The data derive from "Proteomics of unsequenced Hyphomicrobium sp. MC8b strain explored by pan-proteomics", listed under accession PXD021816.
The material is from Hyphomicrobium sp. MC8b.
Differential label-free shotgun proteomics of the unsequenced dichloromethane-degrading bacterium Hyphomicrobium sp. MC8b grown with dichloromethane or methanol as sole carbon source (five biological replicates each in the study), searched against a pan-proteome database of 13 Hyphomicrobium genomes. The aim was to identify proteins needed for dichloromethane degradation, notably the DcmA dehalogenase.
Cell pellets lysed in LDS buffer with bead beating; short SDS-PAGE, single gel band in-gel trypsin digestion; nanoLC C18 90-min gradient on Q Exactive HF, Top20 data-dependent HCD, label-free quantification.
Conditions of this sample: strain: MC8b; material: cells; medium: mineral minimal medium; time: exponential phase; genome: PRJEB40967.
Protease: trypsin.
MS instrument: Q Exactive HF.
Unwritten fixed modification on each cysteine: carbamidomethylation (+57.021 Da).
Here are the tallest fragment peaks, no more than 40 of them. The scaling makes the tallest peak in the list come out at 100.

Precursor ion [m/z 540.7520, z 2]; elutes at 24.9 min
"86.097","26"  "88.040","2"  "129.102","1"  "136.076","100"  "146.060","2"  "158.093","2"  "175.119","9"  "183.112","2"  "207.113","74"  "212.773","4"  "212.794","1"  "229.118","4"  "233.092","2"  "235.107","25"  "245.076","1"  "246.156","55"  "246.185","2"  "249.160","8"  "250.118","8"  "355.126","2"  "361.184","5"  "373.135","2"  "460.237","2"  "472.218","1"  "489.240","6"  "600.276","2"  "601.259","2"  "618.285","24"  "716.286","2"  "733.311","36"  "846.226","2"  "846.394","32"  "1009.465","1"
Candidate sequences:
* AYLDEQDAR [very strong]
Monoisotopic mass: 1079.4884 Da; Cleavages seen: 8 of 8; Measured neutral mass: 1079.489 Da
Identified fragments:
175.119 y1+
246.156 y2+
361.184 y3+
489.240 y4+
618.285 y5+
733.311 y6+
846.394 y7+
1009.465 y8+
235.107 b2+
158.093 y1-NH3+
472.218 y4-NH3+
600.276 y5-H2O+
601.259 y5-NH3+
716.286 y6-NH3+
207.113 a2+
229.118 int. LD
245.076 int. DE
355.126 int. DEQ-H2O
373.135 int. DEQ
86.097 immonium L/I
88.040 immonium D
136.076 immonium Y